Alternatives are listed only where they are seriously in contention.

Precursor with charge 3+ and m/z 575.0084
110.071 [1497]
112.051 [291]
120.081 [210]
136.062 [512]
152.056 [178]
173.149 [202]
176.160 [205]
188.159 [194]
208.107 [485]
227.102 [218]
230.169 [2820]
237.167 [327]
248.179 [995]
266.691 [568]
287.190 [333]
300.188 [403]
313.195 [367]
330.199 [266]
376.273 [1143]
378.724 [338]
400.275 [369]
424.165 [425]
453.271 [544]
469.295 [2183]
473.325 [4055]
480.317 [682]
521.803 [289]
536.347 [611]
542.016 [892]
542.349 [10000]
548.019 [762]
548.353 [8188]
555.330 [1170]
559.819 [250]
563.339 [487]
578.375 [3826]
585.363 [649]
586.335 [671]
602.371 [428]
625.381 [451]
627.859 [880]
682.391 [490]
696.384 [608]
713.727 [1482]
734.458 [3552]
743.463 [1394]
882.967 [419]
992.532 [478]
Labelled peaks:
376.273,y(1) +K[TMT6plex]
473.325,y(2) +P
237.167,y(2)^2
602.371,y(3) +E
480.317,y(4)^2 +K[TMT6plex]
578.375,y(6)^2 +PV
287.190,b(1) +[TMT6plex]-G
400.275,b(2) +L
469.295,b(3)-H3PO4
542.016,precursor-H3PO4^3
230.169,tag ion
542.349,precursor-H3PO4^3 13C
Peptide call: [TMT6plex]-GLS[Phospho]PVK[TMT6plex]EPK[TMT6plex] picked at isotope +1
Chance of being right: 99%
Elemental formula: C67[13C]12H136N14[15N]3O22P
Monoisotopic mass: 1721.0097 Da
Explained intensity: 47%
Protein: Nuclear protein MDM1 (MDM1, Q8TC05)
Residues: 240-248

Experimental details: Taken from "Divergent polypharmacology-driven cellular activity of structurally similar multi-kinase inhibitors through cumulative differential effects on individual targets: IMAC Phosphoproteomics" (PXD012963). The sample derives from Homo sapiens. Recorded for this sample: strain: NCI-H1155; material: cells; health: lung cancer cell line; dose: 1 µM; time: 3 h; extract: IMAC phosphopeptide enrichment; tmt channels: DMSO vehicle, foretinib, cabozantinib (duplicates each). Proteolysis: trypsin. Measurements were performed with Q Exactive as the instrument.